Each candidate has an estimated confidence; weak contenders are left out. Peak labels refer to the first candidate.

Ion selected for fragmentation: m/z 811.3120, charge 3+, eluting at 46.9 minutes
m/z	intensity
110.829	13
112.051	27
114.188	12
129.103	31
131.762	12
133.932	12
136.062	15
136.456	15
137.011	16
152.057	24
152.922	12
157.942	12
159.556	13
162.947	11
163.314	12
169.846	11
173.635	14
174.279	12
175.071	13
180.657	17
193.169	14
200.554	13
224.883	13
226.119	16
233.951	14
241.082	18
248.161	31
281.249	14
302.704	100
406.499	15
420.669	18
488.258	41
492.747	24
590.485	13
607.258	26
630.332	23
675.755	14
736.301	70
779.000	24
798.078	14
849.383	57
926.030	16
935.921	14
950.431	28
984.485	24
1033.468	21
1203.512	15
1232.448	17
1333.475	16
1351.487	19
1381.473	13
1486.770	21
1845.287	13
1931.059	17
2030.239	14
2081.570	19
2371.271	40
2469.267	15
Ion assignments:
248.161 y2 +TK
607.258 y5 +DED
736.301 y6 +E
849.383 y7 +I
950.431 y8 +T
129.103 y1-18
1033.468 y9-98
1203.512 b12-98
What it could be:
- S(ph)DGVKESSESTNT(ph)TIEDEDTK (very low)
- SDGVKES(ph)SESTNT(ph)TIEDEDTK (very low)
- SDGVKESS(ph)ESTNT(ph)TIEDEDTK (very low)
- SDGVKES(ph)SES(ph)TNTTIEDEDTK (very low)
Precursor neutral mass: 2430.914 Da

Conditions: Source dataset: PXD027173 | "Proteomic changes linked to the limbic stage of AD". The material is from Homo sapiens. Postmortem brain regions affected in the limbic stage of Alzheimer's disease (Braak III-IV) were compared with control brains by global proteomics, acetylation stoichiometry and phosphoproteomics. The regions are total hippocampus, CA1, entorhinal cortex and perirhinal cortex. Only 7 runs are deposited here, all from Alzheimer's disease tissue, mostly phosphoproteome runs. Recorded for this sample: material: brain tissue, CA1 field of hippocampus; clinical group: Alzheimer's disease (Braak stage III-IV); extract: Fe(III)-IMAC phosphopeptide enrichment. For digestion, trypsin was used. The spectra come from Q Exactive HF, and fragmentation was by HCD.